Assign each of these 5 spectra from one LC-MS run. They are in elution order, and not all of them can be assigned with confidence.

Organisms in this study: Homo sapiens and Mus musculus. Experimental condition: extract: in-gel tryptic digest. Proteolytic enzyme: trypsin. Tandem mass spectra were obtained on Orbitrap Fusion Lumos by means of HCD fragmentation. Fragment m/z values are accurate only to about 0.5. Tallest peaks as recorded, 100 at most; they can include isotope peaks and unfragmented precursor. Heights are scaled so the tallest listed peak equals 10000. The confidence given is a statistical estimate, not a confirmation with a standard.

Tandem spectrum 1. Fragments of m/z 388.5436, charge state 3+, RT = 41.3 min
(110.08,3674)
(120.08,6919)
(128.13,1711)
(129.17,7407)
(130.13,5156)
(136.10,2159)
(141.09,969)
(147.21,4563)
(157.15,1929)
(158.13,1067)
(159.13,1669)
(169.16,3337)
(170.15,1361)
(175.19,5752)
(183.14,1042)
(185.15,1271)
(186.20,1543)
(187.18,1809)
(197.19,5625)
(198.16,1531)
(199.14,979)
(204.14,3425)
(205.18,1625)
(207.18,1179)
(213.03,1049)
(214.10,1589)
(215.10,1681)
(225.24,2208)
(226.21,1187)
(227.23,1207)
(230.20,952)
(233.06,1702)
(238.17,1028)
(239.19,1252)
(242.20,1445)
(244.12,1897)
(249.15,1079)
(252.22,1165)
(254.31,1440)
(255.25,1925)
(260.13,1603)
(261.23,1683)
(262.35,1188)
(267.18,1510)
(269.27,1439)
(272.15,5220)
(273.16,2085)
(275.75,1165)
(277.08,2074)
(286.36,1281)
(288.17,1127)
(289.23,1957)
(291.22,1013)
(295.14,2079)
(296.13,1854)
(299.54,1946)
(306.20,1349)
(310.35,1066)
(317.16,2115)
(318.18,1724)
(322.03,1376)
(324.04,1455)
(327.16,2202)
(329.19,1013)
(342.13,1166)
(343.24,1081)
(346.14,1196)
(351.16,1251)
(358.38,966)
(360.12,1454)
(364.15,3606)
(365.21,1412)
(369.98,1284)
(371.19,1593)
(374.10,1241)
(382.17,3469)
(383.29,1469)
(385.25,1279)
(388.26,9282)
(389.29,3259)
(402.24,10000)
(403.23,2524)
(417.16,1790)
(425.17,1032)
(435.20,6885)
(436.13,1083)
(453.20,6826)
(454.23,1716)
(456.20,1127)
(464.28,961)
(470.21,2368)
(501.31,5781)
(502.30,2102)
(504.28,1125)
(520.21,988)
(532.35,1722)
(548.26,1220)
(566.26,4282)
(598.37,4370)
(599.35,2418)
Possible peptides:
1) [+42.0106]-DHSAIPVINR (good)
Bonds covered: 8 of 9; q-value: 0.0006; From protein: Aminopeptidase N (ANPEP, P15144); Taxon: Homo sapiens; Neutral mass: 1162.609 Da; Order taken from the database: D1-H2
Peaks accounted for:
175.19 → y1 +R
289.23 → y2 +N
402.24 → y3 +I
501.31 → y4 +V
598.37 → y5 +P
295.14 → b2 +[+42.0106]-DH
382.17 → b3 +S
453.20 → b4 +A
566.26 → b5 +I
277.08 → b2-H2O
364.15 → b3-H2O
435.20 → y8^2 or b4-H2O
110.08 → immonium H
403.23 → y3 M+1
454.23 → b4 M+1
502.30 → y4 M+1

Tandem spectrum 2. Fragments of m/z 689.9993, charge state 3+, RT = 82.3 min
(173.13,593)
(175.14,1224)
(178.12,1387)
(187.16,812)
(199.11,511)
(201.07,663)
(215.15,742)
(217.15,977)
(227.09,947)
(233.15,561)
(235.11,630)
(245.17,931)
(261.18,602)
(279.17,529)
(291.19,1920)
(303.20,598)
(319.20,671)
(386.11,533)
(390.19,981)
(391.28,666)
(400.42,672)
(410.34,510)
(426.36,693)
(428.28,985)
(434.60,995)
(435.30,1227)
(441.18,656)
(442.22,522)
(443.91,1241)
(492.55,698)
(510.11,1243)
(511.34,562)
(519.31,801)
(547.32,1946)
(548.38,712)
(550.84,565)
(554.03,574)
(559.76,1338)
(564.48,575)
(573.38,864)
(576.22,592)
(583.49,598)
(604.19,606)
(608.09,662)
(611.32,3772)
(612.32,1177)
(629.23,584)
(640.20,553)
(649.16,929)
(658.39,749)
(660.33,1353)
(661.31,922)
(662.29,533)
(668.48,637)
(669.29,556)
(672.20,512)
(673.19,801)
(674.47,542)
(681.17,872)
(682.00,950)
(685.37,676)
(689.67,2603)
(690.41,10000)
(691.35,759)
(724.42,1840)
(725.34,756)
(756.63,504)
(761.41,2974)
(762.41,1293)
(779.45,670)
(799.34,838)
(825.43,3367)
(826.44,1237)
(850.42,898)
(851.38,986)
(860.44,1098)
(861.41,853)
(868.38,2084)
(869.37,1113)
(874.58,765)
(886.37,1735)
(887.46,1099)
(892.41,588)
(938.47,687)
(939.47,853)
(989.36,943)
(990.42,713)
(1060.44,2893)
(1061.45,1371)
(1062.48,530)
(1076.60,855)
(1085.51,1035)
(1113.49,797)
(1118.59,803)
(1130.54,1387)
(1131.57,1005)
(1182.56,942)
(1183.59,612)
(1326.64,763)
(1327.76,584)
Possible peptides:
1) [+42.0106]-VHYENNSPFLTITSM[+15.9949]TR (good)
Bonds covered: 11 of 16; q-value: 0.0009; Neutral mass: 2066.976 Da; Order taken from the database: V1-H2, Y3-N5, S14-T16
Peaks accounted for:
175.14 → y1 +R
510.11 → y4 +SM[+15.9949]T
611.32 → y5 +T
724.42 → y6 +I
825.43 → y7 +T
938.47 → y8 +L
1085.51 → y9 +F
1182.56 → y10 +P
279.17 → b2 +[+42.0106]-VH
685.37 → b5 +YEN
799.34 → b6 +N
400.42 → b6^2
886.37 → b7 +S
443.91 → b7^2
1130.54 → b9 +PF
261.18 → b2-H2O
868.38 → b7-H2O
1326.64 → b11-H2O
612.32 → y5 M+1
725.34 → y6 M+1
826.44 → y7 M+1
887.46 → b7 M+1
1131.57 → b9 M+1
1183.59 → y10 M+1
1327.76 → b11-H2O M+1

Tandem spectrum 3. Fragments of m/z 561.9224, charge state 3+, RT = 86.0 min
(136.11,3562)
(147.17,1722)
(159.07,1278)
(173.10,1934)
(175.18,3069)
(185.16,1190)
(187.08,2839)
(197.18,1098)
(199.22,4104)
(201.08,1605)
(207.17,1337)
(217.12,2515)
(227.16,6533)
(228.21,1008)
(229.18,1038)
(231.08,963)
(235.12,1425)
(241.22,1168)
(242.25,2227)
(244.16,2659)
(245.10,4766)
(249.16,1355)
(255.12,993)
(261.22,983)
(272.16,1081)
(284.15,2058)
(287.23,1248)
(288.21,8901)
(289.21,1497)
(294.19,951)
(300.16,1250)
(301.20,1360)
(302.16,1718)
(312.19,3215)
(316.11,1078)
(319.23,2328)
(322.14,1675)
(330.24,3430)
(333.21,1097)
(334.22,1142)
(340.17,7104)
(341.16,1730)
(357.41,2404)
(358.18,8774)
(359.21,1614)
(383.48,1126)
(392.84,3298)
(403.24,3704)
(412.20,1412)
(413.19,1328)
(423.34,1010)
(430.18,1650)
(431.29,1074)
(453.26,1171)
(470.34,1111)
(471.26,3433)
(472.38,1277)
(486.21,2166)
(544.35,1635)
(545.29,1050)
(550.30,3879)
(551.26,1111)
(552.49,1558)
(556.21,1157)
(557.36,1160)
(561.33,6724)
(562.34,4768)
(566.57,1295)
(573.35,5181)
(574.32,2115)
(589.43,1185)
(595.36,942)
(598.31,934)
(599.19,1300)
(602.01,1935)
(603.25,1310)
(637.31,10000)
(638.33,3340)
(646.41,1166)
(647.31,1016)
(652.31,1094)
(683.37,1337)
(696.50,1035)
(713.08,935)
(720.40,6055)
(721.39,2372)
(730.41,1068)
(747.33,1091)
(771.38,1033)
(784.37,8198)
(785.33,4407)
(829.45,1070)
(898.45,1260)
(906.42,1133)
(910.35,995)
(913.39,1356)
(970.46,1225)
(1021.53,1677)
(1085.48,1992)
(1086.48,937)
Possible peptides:
1) [+42.0106]-DSLLQDGEFSM[+15.9949]DLR (fair)
Neutral mass: 1682.745 Da
Peaks accounted for:
175.18 → y1 +R
288.21 → y2 +L
403.24 → y3 +D
550.30 → y4 +M[+15.9949]
637.31 → y5 +S
784.37 → y6 +F
392.84 → y6^2
913.39 → y7 +E
970.46 → y8 +G
1085.48 → y9 +D
720.40 → y12^2 +LLQ
245.10 → b2 +[+42.0106]-DS
358.18 → b3 +L
471.26 → b4 +L
771.38 → b7 +QDG
340.17 → b3-H2O
453.26 → b4-H2O
217.12 → a2
330.24 → a3
556.21 → precursor-H2O^3
359.21 → b3 M+1
472.38 → b4 M+1
551.26 → y4 M+1
638.33 → y5 M+1
785.33 → y6 M+1
1086.48 → y9 M+1

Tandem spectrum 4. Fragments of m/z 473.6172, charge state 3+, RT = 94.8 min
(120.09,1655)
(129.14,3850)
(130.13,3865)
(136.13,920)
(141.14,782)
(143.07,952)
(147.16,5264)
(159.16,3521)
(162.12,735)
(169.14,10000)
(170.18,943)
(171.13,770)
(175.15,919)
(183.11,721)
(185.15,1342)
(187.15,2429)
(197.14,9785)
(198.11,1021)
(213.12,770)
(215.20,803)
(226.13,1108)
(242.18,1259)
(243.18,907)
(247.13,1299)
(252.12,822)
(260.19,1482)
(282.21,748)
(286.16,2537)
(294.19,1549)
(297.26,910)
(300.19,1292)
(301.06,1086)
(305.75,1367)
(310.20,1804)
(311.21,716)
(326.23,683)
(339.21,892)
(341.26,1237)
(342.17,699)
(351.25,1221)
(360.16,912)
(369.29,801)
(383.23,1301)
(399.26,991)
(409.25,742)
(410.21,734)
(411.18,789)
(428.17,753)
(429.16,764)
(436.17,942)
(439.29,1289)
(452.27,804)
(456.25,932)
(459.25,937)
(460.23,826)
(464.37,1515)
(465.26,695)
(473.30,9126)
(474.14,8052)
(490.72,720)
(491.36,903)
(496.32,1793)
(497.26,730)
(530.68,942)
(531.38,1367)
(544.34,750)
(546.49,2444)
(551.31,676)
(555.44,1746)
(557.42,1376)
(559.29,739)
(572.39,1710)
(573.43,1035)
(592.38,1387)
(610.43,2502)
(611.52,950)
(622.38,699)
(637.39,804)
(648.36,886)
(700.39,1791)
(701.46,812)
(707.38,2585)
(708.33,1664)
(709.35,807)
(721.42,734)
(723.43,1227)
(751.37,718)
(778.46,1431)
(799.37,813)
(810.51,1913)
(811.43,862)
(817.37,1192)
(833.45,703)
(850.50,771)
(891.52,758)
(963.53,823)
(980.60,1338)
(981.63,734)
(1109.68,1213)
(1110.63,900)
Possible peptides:
1) [+26.0157]-LGIEGLSLHNVLK (good)
Bonds covered: 9 of 12; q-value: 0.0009; From protein: UDP-glucose:glycoprotein glucosyltransferase 1 (UGGT1, Q9NYU2); Taxon: Homo sapiens; Neutral mass: 1417.830 Da; Order taken from the database: L1-G2, H9-V11
Peaks accounted for:
147.16 → y1 +K
260.19 → y2 +L
610.43 → y5 +HNV
723.43 → y6 +L
810.51 → y7 +S
980.60 → y9 +GL
490.72 → y9^2
1109.68 → y10 +E
555.44 → y10^2
197.14 → b2 +[+26.0157]-LG
310.20 → b3 +I
439.29 → b4 +E
496.32 → b5 +G
129.14 → y1-H2O
130.13 → y1-NH3
341.26 → y3-H2O
456.25 → y4-NH3
592.38 → y5-H2O
169.14 → a2
282.21 → a3
242.18 → y2-H2O or y6^3
497.26 → b5 M+1
611.52 → y5 M+1
811.43 → y7 M+1
981.63 → y9 M+1
1110.63 → y10 M+1

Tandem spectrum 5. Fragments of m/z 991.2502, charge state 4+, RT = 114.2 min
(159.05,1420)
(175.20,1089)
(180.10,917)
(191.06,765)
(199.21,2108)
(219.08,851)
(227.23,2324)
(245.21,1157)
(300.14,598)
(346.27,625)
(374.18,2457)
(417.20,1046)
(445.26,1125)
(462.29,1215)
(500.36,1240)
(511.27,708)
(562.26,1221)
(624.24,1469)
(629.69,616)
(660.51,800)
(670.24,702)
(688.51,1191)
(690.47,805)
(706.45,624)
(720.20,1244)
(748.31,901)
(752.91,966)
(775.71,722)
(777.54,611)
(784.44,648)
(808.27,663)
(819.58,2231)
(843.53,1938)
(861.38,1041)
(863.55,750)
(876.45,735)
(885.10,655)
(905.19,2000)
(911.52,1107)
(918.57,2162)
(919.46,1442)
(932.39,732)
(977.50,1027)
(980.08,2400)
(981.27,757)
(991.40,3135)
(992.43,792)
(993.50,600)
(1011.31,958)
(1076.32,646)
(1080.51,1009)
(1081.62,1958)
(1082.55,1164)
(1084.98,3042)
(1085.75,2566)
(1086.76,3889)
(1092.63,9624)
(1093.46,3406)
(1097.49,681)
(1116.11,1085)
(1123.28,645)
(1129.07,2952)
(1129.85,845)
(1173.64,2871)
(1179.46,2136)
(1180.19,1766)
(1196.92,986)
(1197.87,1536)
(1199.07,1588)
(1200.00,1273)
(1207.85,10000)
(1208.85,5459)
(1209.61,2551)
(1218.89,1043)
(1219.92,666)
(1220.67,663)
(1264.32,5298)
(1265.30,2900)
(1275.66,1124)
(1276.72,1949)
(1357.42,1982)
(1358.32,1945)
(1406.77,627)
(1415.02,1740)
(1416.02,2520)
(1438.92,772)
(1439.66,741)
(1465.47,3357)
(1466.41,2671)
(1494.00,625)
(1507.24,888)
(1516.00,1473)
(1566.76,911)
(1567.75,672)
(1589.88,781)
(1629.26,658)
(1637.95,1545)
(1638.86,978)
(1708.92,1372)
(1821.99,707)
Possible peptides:
1) ILM[+15.9949]AN[+0.9840]GAPFTTDWLGTSPLHLAAQYGHYSTTEVLLR (good)
Bonds covered: 26 of 35; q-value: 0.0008; From protein: GA-binding protein subunit beta-1 (GABPB1, Q06547); Taxon: Homo sapiens; Neutral mass: 3960.972 Da; Order taken from the database: N5-G6, P8-F9, P18-L19, S29-E32, V33-L35
Peaks accounted for:
175.20 → y1 +R
500.36 → y4 +VLL
918.57 → y8
1081.62 → y9 +Y
1218.89 → y10 +H
1275.66 → y11 +G
1438.92 → y12 +Y
720.20 → y12^2
1566.76 → y13 +Q
819.58 → y14^2 +A
1708.92 → y15 +A
1821.99 → y16 +L
911.52 → y16^2
980.08 → y17^2 +H
1084.98 → y19^2 +PL
752.91 → y20^3 +S
1179.46 → y21^2 +T
1207.85 → y22^2 +G
1264.32 → y23^2 +L
843.53 → y23^3
1357.42 → y24^2 +W
1415.02 → y25^2 +D
1465.47 → y26^2 +T
977.50 → y26^3
1516.00 → y27^2 +T
1092.63 → y29^3 +PF
1116.11 → y30^3 +A
1173.64 → y32^3 +N[+0.9840]G
227.23 → b2 +IL
374.18 → b3 +M[+15.9949]
445.26 → b4 +A
688.51 → b7 +N[+0.9840]GA
932.39 → b9 +PF
1076.32 → y19-H2O^2
670.24 → b7-H2O
199.21 → a2
346.27 → a3
1129.07 → y20^2 or y31-H2O^3
1637.95 → y14 or y29^2
159.05 → immonium W
919.46 → y8 M+1
1082.55 → y9 M+1
1219.92 → y10 M+1
1567.75 → y13 M+1